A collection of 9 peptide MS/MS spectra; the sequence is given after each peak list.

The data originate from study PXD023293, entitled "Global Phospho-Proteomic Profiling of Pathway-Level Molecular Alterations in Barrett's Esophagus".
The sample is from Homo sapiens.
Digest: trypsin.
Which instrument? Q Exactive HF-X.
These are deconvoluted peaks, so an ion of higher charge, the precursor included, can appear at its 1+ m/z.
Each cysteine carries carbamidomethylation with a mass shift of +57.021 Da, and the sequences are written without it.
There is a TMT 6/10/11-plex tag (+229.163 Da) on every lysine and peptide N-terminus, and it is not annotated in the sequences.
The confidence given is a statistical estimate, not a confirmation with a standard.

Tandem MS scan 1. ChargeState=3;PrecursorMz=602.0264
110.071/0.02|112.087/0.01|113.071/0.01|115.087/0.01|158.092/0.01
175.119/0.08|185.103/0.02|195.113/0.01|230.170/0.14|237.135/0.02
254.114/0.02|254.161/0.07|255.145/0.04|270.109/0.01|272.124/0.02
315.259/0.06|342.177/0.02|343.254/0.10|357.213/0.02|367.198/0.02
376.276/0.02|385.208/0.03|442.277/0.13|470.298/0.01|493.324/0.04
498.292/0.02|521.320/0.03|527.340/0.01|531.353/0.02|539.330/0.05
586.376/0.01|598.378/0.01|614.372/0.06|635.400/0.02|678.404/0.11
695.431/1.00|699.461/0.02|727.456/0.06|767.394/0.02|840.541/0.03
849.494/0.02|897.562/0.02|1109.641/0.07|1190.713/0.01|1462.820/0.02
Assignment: LPSSLLGPDPRPGLR
Chance of being right: 0.99
Formula: C78[13C]4H139N22[15N]O22
Protein match: LEM domain-containing protein 2 (LEMD2, Q8NC56)
Organism: Homo sapiens
Fragment ions:
- 175.119: y1
- 442.277: y4
- 598.378: y5
- 695.431: y6
- 343.254: b1
- 527.340: b3
- 614.372: b4
- 727.456: b5
- 840.541: b6
- 897.562: b7
- 1109.641: b9
- 158.092: y1-NH3
- 678.404: y6-NH3
- 315.259: a1
- 586.376: a4
- 699.461: a5
- 254.114: internal PSS-H2O
- 254.161: internal PR
- 270.109: internal GPD
- 272.124: internal PSS
- 385.208: internal PSSL
- 498.292: internal PSSLL
- 521.320: internal PRPGL
- 112.087: imm(R-NH3)
- 230.170: intact tag

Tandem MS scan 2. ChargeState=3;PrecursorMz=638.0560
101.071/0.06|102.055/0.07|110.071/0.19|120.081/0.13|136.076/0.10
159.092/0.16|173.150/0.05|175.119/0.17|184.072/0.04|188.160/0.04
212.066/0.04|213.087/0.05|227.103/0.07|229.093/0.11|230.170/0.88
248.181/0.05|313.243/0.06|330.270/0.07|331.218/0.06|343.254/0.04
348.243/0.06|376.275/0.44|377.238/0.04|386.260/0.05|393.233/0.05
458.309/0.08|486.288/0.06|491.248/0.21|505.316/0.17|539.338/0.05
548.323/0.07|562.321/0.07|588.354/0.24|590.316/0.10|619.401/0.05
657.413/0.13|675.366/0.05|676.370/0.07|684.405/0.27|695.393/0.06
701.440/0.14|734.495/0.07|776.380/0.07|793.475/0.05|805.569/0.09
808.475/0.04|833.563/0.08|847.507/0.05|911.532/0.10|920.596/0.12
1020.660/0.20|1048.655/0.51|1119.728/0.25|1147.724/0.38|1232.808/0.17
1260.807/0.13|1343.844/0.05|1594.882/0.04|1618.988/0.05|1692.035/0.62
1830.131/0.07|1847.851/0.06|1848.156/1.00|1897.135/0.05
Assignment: FKVSQVIM[+15.9949]EK
Chance of being right: 0.99
Formula: C79[13C]12H153N16[15N]3O22S
Protein match: PC4 and SFRS1-interacting protein (PSIP1, O75475)
Organism: Homo sapiens
Fragment ions:
- 376.275: y1
- 505.316: y2
- 377.238: b1
- 734.495: b2
- 833.563: b3
- 920.596: b4
- 1048.655: b5
- 1147.724: b6
- 1260.807: b7
- 588.354: y3-CH4SO
- 701.440: y4-CH4SO
- 1343.844: b8-CH4SO
- 805.569: a3
- 1020.660: a5
- 1119.728: a6
- 1232.808: a7
- 101.071: imm(Q)
- 102.055: imm(E)
- 120.081: imm(F)
- 230.170: intact tag

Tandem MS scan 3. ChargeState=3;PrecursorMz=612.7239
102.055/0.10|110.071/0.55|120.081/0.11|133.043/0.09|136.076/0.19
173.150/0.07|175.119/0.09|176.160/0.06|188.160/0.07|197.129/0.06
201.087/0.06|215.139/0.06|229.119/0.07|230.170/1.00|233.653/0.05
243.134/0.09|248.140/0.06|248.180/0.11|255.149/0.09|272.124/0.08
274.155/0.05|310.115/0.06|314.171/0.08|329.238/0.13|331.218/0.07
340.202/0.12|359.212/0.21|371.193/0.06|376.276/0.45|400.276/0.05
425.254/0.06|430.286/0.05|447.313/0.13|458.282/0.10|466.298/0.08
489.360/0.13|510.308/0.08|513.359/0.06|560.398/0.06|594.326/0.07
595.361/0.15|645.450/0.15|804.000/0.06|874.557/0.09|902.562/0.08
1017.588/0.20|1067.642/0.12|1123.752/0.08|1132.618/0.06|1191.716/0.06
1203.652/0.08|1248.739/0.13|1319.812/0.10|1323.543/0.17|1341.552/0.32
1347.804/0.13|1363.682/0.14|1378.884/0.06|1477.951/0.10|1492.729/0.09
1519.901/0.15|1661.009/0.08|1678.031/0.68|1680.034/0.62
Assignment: EVFKTQGVIK
Chance of being right: 0.99
Formula: C77[13C]12H149N16[15N]3O21
Protein match: DNA mismatch repair protein Msh2 (MSH2, P43246)
Organism: Homo sapiens
Fragment ions:
- 376.276: y1
- 489.360: y2
- 645.450: y4
- 874.557: y6
- 1378.884: y8
- 1477.951: y9
- 359.212: b1
- 458.282: b2
- 1191.716: b6
- 1248.739: b7
- 1347.804: b8
- 331.218: a1
- 430.286: a2
- 1319.812: a8
- 102.055: imm(E)
- 120.081: imm(F)
- 230.170: intact tag

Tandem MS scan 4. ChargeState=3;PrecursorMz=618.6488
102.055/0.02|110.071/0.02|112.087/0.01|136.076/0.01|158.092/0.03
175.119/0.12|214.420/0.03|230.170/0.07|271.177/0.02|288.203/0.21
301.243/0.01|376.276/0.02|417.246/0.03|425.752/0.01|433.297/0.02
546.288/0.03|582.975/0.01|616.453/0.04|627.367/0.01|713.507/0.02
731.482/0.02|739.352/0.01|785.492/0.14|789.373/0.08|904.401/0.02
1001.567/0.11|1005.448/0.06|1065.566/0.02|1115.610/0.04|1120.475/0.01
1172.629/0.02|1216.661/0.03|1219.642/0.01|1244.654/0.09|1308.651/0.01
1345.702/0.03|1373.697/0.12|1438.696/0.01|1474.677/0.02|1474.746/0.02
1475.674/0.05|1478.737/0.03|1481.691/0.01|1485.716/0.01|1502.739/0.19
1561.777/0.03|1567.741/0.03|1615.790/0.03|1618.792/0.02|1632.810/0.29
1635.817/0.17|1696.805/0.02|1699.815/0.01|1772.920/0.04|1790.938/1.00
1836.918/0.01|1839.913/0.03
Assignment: M[+15.9949]KDTDNEEEIR
Chance of being right: 0.99
Formula: C70[13C]8H130N18[15N]2O29S
Protein match: Calmodulin-like protein 3 (CALML3, P27482)
Organism: Homo sapiens
Fragment ions:
- 175.119: y1
- 288.203: y2
- 417.246: y3
- 546.288: y4
- 789.373: y6
- 904.401: y7
- 1005.448: y8
- 1120.475: y9
- 1065.566: b5
- 1308.651: b7
- 158.092: y1-NH3
- 271.177: y2-NH3
- 785.492: b3-CH4SO
- 1001.567: b5-CH4SO
- 1115.610: b6-CH4SO
- 1244.654: b7-CH4SO
- 1373.697: b8-CH4SO
- 1502.739: b9-CH4SO
- 102.055: imm(E)
- 112.087: imm(R-NH3)
- 230.170: intact tag

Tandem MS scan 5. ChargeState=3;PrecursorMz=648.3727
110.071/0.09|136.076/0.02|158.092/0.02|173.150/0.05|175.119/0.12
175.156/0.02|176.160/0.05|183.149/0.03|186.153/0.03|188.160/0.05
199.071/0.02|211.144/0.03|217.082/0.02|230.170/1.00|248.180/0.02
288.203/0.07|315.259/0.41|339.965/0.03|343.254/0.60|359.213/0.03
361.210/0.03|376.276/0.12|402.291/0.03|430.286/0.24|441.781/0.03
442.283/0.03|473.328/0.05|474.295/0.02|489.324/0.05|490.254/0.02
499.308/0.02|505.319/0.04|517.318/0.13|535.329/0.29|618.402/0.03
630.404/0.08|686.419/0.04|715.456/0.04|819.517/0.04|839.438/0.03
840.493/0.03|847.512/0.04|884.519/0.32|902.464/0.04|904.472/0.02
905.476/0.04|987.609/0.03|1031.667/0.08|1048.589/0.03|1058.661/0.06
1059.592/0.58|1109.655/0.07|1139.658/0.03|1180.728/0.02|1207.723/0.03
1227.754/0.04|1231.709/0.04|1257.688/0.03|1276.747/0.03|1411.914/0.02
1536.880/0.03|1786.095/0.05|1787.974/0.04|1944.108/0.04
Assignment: EMKPDPTPLLTSR
Chance of being right: 0.99
Formula: C80[13C]8H149N19[15N]2O25S
Protein match: Activating signal cointegrator 1 complex subunit 2 (ASCC2, Q9H1I8)
Organism: Homo sapiens
Fragment ions:
- 175.119: y1
- 686.419: y6
- 884.519: y8
- 359.213: b1
- 490.254: b2
- 847.512: b3
- 1059.592: b5
- 1257.688: b7
- 158.092: y1-NH3
- 819.517: a3
- 230.170: intact tag

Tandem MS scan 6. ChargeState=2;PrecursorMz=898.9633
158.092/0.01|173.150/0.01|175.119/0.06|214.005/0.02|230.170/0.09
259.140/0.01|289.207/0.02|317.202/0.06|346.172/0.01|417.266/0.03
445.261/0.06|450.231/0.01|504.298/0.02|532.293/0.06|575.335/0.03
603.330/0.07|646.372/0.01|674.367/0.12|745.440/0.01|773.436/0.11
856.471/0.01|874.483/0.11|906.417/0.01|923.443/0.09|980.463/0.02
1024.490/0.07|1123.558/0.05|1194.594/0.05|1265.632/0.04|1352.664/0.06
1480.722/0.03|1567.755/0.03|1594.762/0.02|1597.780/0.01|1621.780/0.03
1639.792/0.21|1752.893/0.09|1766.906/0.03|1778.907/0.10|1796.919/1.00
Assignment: SQSAAVTPSSTTSSTR
Chance of being right: 0.99
Formula: C69[13C]4H126N21[15N]O30
Protein match: Proteasomal ubiquitin receptor ADRM1 (ADRM1, Q16186)
Organism: Homo sapiens
Fragment ions:
- 175.119: y1
- 450.231: y4
- 923.443: y9
- 1024.490: y10
- 1123.558: y11
- 1194.594: y12
- 1265.632: y13
- 1352.664: y14
- 1480.722: y15
- 317.202: b1
- 445.261: b2
- 532.293: b3
- 603.330: b4
- 674.367: b5
- 773.436: b6
- 874.483: b7
- 158.092: y1-NH3
- 259.140: y2-NH3
- 346.172: y3-NH3
- 906.417: y9-NH3
- 856.471: b7-H2O
- 289.207: a1
- 417.266: a2
- 504.298: a3
- 575.335: a4
- 646.372: a5
- 745.440: a6
- 1796.919: parent
- 230.170: intact tag

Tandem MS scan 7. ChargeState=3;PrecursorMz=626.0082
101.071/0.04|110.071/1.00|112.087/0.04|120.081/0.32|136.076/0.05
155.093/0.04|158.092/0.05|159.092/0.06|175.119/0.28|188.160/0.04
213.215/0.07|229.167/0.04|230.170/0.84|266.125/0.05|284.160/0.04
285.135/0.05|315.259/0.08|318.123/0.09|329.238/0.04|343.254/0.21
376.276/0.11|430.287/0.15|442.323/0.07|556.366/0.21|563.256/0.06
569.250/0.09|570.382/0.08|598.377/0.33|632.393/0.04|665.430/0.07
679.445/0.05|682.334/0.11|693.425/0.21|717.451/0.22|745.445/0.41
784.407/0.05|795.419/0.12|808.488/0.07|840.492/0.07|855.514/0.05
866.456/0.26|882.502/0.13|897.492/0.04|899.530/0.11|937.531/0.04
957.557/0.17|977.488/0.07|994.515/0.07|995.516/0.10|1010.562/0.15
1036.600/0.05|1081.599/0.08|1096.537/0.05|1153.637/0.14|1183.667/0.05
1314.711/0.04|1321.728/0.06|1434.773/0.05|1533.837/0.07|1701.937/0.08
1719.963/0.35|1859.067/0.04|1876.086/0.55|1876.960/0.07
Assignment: LSPAFHQALLSFCR
Chance of being right: 0.99
Formula: C83[13C]4H135N22[15N]O21S
Protein match: RAB11-binding protein RELCH (RELCH, Q9P260)
Organism: Homo sapiens
Fragment ions:
- 175.119: y1
- 569.250: y4
- 682.334: y5
- 795.419: y6
- 866.456: y7
- 994.515: y8
- 343.254: b1
- 430.287: b2
- 598.377: b4
- 745.445: b5
- 882.502: b6
- 1010.562: b7
- 1081.599: b8
- 158.092: y1-NH3
- 318.123: y2-NH3
- 977.488: y8-NH3
- 315.259: a1
- 570.382: a4
- 717.451: a5
- 266.125: internal HQ
- 285.135: internal FH
- 101.071: imm(Q)
- 110.071: imm(H)
- 112.087: imm(R-NH3)
- 120.081: imm(F)
- 230.170: intact tag

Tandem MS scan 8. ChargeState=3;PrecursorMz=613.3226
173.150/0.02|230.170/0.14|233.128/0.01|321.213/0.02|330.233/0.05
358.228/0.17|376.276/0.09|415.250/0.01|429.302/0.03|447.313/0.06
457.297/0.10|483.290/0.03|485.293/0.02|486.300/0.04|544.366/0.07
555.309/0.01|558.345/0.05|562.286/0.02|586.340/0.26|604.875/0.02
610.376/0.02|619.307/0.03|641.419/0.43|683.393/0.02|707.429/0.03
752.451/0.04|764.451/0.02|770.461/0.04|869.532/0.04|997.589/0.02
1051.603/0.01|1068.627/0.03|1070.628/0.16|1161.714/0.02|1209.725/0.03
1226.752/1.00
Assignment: GQM[+15.9949]GPTEQGPYAK
Chance of being right: 0.90
Formula: C74[13C]8H130N18[15N]2O25S
Protein match: Chloride channel CLIC-like protein 1 (CLCC1, Q96S66)
Organism: Homo sapiens
Fragment ions:
- 376.276: y1
- 447.313: y2
- 610.376: y3
- 707.429: y4
- 764.451: y5
- 415.250: b2
- 562.286: b3
- 619.307: b4
- 429.302: y2-H2O
- 555.309: b4-CH4SO
- 230.170: intact tag

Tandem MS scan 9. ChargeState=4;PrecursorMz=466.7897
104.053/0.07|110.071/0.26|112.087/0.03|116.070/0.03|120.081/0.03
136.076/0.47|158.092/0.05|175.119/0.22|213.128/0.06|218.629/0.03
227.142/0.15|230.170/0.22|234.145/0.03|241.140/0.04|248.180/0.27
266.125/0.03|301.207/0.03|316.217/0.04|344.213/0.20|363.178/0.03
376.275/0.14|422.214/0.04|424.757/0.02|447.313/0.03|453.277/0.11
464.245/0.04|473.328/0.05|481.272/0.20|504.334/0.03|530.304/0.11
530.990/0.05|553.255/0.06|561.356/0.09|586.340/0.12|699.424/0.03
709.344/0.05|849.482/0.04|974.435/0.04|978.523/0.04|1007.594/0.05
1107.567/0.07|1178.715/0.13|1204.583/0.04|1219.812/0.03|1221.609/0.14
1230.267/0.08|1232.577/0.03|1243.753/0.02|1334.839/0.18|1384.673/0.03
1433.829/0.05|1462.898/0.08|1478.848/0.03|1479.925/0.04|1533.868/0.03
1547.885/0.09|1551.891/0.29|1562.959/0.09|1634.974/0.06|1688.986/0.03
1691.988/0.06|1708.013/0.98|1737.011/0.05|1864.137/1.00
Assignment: AFKGKDQQVR
Chance of being right: 0.90
Formula: C75[13C]12H145N20[15N]3O21
Protein match: Branched-chain-amino-acid aminotransferase, mitochondrial (BCAT2, O15382)
Organism: Homo sapiens
Fragment ions:
- 175.119: y1
- 530.304: y4
- 301.207: b1
- 1219.812: b5
- 1334.839: b6
- 1462.898: b7
- 530.990: b8+++
- 158.092: y1-NH3
- 1864.137: parent
- 112.087: imm(R-NH3)
- 120.081: imm(F)
- 230.170: intact tag